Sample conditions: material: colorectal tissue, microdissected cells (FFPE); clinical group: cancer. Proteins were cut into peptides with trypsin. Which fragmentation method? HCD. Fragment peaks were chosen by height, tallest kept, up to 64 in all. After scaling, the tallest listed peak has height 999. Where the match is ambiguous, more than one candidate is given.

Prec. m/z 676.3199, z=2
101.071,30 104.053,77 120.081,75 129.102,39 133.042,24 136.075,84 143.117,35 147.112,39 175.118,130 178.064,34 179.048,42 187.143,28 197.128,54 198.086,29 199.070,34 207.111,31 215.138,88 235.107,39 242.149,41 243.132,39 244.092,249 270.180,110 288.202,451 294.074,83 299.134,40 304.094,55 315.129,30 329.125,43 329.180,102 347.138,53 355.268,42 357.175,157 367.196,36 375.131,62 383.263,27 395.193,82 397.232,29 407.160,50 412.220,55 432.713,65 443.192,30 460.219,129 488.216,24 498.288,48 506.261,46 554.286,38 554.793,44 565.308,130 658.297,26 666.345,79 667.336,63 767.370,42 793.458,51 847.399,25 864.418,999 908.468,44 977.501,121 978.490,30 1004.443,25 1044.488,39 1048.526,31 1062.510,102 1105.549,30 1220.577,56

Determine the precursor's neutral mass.
Using (m/z − 1.00728) × 2, the mass is 1350.625 Da.

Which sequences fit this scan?
MN[+0.9840]GALPSDAVGYR (confidence 0.99)

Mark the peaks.
* 175.118 = y_1
* 565.308 = y_5
* 767.370 = y_7
* 864.418 = y_8
* 432.713 = y_8^2+
* 977.501 = y_9
* 1048.526 = y_10
* 1105.549 = y_11
* 1220.577 = y_12
* 304.094 = b_3
* 375.131 = b_4
* 488.216 = b_5
* 847.399 = y_8-NH3
* 347.138 = a_4
* 460.219 = a_5
* 242.149 = int(GAL)
* 244.092 = int(N[+0.9840]GA)
* 357.175 = int(N[+0.9840]GAL)
* 104.053 = imm. M
* 136.075 = imm. Y